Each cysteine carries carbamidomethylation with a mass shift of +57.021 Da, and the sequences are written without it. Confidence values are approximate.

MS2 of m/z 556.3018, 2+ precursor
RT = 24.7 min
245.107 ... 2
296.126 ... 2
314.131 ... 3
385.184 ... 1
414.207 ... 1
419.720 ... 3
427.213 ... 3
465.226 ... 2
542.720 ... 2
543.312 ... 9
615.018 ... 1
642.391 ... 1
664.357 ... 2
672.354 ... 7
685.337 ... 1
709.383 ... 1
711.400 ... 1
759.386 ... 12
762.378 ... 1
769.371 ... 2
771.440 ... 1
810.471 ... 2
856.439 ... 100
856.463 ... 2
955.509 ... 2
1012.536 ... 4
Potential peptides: {"VGVPSEIKPGE": "high"}
Monoisotopic mass: 1110.5921 Da
Mass error: -2.7 ppm
Matched intensity: 82%
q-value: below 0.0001
Measured neutral mass: 1110.589 Da
Fragment matches:
  543.312 y5
  672.354 y6
  759.386 y7
  856.439 y8
  955.509 y9
  1012.536 y10
  810.471 b8
  419.720 y8-H2O^2

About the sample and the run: The origin of the sample is Caulobacter vibrioides NA1000. Sample conditions: strain: NA1000; medium: PYE. Digestion of the proteins employed trypsin. MS instrument: timsTOF Pro.